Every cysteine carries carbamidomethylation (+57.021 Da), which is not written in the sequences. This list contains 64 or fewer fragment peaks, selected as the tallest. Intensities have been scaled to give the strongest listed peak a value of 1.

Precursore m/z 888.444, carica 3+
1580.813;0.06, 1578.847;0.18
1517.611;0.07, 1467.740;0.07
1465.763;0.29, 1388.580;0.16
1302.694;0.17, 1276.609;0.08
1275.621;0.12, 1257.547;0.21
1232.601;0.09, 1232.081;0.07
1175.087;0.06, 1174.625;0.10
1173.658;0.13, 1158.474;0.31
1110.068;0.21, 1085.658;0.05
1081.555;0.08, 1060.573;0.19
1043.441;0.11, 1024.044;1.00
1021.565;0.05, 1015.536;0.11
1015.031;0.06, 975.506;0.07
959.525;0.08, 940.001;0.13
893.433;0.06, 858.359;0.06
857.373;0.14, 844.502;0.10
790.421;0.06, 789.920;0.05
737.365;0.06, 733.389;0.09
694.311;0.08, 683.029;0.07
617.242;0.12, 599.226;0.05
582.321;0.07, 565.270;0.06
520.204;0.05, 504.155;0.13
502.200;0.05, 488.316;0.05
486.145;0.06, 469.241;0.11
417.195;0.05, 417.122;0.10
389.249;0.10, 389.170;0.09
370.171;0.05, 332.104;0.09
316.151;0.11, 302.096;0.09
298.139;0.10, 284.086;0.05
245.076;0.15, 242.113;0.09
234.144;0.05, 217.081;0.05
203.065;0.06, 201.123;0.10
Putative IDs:
* ISDEGDPASNVIYELTDNNKVTIR (99%)
Mods: none
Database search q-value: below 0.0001
Protein's organism: Bacillus atrophaeus
Measured neutral mass: 2662.310 Da
Fragment ions: b2 at 201.123 | internal SD at 203.065 | internal TD at 217.081 | internal DE at 245.076 | internal DEG-H2O at 284.086 | b3-H2O at 298.139 | internal DEG at 302.096 | b3 at 316.151 | internal PASN at 370.171 | y3 at 389.249 | internal DEGD at 417.122 | internal PASNV at 469.241 | y4 at 488.316 | internal PASNVI at 582.321 | b6-H2O at 599.226 | b6 at 617.242 | y12(2+) at 733.389 | y13(2+) at 789.920 | y13(2+) iso1 at 790.421 | y7 at 844.502 | y16(2+) at 940.001 | y8 at 959.525 | y17(2+) at 975.506 | y18-H2O(2+) at 1015.031 | y18-NH3(2+) at 1015.536 | y18(2+) at 1024.044 | y9 at 1060.573 | y19(2+) at 1081.555 | y20(2+) at 1110.068 | y10 at 1173.658 | y23(2+) at 1275.621 | y11 at 1302.694 | y12 at 1465.763 | y13 at 1578.847
Further peaks fit a co-eluting peptide: TSAEMVDWYEEMASK (2+, m/z 888.88): y2 at 234.144 | b5 at 520.204 | y6 at 694.311 | y7 at 857.373 | y9 at 1158.474 | y10 at 1257.547 | y11 at 1388.580

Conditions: Derived from Bacillus atrophaeus ATCC 9372. Sample conditions: strain: ATCC 9372; material: spores; extract: SDS-PAGE single band, trypsin digest. The proteins had been digested by trypsin. MS instrument: Q Exactive HF.